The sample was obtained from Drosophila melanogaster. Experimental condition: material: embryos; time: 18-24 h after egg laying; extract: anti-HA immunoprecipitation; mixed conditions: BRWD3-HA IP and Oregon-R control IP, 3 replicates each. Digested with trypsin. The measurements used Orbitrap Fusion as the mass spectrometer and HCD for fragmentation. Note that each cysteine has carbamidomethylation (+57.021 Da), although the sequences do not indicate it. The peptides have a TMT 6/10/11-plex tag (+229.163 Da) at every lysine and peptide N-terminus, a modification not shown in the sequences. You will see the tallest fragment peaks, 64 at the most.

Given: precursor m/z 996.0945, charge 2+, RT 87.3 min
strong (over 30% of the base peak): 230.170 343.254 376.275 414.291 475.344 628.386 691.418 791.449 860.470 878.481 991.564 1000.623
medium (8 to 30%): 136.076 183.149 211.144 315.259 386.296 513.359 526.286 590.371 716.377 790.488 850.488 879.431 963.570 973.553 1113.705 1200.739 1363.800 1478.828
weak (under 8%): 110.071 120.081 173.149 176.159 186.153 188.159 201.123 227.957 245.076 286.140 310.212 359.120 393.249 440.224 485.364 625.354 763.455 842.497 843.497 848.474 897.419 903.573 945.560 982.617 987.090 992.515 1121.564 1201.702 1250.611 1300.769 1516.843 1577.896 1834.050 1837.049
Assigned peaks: imm Y = 136.08; internal IP-CO = 183.15; internal SI = 201.12; internal IP = 211.14; whole tag = 230.17; internal AVD = 286.14; internal PLV = 310.21; a1 = 315.26; b1 = 343.25; y1 = 376.28; a2 = 386.30; b2 = 414.29; y2 = 475.34; a3 = 485.36; b3 = 513.36; internal PLVTD = 526.29; y3 = 590.37; internal PLVTDV = 625.35; b4 = 628.39; y4 = 691.42; a5 = 763.46; y5 = 790.49; b5 = 791.45; a6 = 850.49; b6-H2O = 860.47; b6 = 878.48; y6 = 903.57; a7 = 963.57; b7-H2O = 973.55; y7-H2O = 982.62; prec-H2O^2 = 987.09; b7 = 991.56; y7 = 1000.62; y8 = 1113.71; y9 = 1200.74; b9 = 1201.70; b10 = 1300.77; y10 = 1363.80; y11 = 1478.83; b12 = 1516.84; y12 = 1577.90
Top candidate: LAVDYSIPLVTDVK (0.99)
Error: -0.6 ppm; Matched intensity: 89%; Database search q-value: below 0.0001; Stretches of unproven order: none